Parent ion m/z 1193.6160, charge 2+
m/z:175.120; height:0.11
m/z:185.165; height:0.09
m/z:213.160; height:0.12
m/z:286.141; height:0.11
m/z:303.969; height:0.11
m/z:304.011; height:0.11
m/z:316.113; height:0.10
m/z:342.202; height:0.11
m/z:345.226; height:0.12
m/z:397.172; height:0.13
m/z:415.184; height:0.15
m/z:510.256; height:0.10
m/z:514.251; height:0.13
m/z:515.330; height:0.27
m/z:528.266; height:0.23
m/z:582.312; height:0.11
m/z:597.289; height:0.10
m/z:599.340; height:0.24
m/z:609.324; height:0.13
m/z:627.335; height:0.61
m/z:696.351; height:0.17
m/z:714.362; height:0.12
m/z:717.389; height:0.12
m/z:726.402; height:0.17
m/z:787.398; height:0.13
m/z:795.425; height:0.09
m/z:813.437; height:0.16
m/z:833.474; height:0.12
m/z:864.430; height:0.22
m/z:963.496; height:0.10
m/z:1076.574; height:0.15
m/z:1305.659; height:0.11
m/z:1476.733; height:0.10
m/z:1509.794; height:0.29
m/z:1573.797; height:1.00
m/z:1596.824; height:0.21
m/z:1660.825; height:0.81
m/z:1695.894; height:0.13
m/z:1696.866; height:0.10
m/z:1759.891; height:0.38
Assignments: 175.120 (y1 +R), 345.226 (y3 +GL), 515.330 (y5 +GL), 717.389 (y7 +SD), 864.430 (y8 +M[+15.9949]), 963.496 (y9 +V), 1076.574 (y10 +L), 1476.733 (y14), 1573.797 (y15 +P), 787.398 (y15++), 1660.825 (y16 +S), 1759.891 (y17 +V), 213.160 (b2 +LV), 342.202 (b3 +E), 528.266 (b5 +EG), 627.335 (b6 +V), 726.402 (b7 +V), 813.437 (b8 +S), 1509.794 (y15-CH4SO), 1596.824 (y16-CH4SO), 1695.894 (y17-CH4SO), 510.256 (b5-H2O), 609.324 (b6-H2O), 795.425 (b8-H2O), 185.165 (a2), 599.340 (a6), 286.141 (internal EGV), 316.113 (internal EEG), 415.184 (internal VEEG)
Likeliest peptide: LVEEGVVSPGDLDLVM[+15.9949]SDGLGLR (very strong)
Calculated monoisotopic mass: 2385.2097 Da
Precursor error: +3.2 ppm
Bonds covered: 14 of 22
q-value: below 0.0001
Protein match: Lambda-crystallin homolog (CRYL1, Q8SPX7)
Location: 212-234
Residues whose order the peaks leave open: L1-V2, E4-G5, G10-D13, S17-D18, G19-L20, G21-L22

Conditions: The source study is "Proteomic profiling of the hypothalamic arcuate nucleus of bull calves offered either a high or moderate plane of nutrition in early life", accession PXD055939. This sample is of Bos taurus origin. The study asks how a high versus moderate plane of nutrition from 2 to 12 weeks of age affects the proteome of the hypothalamic arcuate nucleus in dairy bull calves, in the context of earlier reproductive development. Arcuate nucleus tissue was collected at 12 weeks of age from calves in both diet groups and analysed by label-free proteomics, alongside miRNA and mRNA sequencing. The sample: material: hypothalamic arcuate nucleus. The proteins had been digested by trypsin. Acquisition: HCD on Q Exactive HF.